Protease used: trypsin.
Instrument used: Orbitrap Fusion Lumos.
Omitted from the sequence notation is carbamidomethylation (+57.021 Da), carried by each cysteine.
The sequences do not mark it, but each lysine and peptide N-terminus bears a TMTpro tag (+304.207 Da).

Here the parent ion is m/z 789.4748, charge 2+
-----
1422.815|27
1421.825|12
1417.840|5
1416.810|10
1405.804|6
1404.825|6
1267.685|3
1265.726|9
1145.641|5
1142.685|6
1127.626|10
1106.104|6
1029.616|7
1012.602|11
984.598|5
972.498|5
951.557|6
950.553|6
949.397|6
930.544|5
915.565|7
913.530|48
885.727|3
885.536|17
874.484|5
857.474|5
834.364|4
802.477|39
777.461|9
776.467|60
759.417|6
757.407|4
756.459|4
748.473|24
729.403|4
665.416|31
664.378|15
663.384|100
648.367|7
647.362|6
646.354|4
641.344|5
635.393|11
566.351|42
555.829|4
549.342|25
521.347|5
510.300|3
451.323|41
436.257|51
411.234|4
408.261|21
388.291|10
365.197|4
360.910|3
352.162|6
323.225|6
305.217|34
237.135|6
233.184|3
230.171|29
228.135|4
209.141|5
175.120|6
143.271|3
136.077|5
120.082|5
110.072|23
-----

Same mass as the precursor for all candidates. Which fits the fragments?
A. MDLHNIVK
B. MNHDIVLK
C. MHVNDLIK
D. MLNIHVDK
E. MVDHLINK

Pick D, MLNIHVDK. The b and y ions that match come to 5 for A, 4 for B, 4 for C, 14 for D and 4 for E.

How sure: almost certain, 99%
Fragment ions:
110.072 imm. H
209.141 internal HV-CO
228.135 internal LN
237.135 internal HV
305.217 cleaved tag
352.162 internal HVD
365.197 internal NIH
408.261 a1
436.257 b1
451.323 y1
521.347 a2
549.342 b2
566.351 y2
635.393 a3
646.354 b3-NH3
663.384 b3
665.416 y3
748.473 a4
776.467 b4
802.477 y4
885.536 a5
913.530 b5
915.565 y5
984.598 a6
1012.602 b6
1029.616 y6
1127.626 b7
1142.685 y7